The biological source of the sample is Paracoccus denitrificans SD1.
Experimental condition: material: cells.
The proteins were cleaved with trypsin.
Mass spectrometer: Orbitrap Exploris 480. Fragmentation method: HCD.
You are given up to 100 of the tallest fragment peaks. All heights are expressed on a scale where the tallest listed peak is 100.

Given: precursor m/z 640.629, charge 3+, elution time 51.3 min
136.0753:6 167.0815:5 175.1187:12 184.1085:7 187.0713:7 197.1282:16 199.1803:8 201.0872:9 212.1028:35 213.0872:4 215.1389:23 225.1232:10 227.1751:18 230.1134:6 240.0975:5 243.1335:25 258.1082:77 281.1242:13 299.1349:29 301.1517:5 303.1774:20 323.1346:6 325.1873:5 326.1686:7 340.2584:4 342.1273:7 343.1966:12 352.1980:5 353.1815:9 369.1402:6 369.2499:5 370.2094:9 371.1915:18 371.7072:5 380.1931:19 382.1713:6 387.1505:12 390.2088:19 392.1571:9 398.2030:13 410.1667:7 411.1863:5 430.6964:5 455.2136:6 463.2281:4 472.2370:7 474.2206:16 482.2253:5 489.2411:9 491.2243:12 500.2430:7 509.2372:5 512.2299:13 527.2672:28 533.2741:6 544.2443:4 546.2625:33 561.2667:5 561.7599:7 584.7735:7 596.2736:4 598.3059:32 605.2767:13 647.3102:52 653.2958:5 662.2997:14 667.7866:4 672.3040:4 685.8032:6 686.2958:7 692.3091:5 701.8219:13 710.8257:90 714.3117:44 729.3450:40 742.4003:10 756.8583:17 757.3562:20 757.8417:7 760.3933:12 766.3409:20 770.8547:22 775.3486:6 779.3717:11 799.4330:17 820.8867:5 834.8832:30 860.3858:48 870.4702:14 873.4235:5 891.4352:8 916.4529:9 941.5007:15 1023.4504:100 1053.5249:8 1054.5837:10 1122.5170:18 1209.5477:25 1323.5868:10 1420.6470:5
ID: GAELEPNSVYMMAHSGAR
Reliability: firm
Mods: none
Chemical formula: C80H126N24O27S2
Theoretical neutral mass: 1918.8666 Da
Bonds covered: 14 of 17
Source protein: DNA-directed RNA polymerase subunit beta' (rpoC, A1B017)
Location: 711-728
Residues whose order the peaks leave open: G1-E3, G16-A17
Peak identities: 175.1187 y1; 303.1774 y3; 390.2088 y4; 527.2672 y5; 598.3059 y6; 729.3450 y7; 860.3858 y8; 430.6964 y8^2; 1023.4504 y9; 512.2299 y9^2; 1122.5170 y10; 561.7599 y10^2; 1209.5477 y11; 605.2767 y11^2; 1323.5868 y12; 662.2997 y12^2; 1420.6470 y13; 710.8257 y13^2; 775.3486 y14^2; 258.1082 b3; 371.1915 b4; 596.2736 y11-H2O^2; 653.2958 y12-H2O^2; 701.8219 y13-H2O^2; 766.3409 y14-H2O^2; 240.0975 b3-H2O; 353.1815 b4-H2O; 482.2253 b5-H2O; 230.1134 a3; 343.1966 a4; 184.1085 int. PN-CO; 201.0872 int. AE; 212.1028 int. PN; 215.1389 int. EL-CO; 225.1232 int. EL-H2O; 243.1335 int. EL; 281.1242 int. PNS-H2O; 299.1349 int. PNS; 301.1517 int. NSV; 398.2030 int. PNSV; 561.2667 int. PNSVY; 692.3091 int. PNSVYM; 136.0753 imm. Y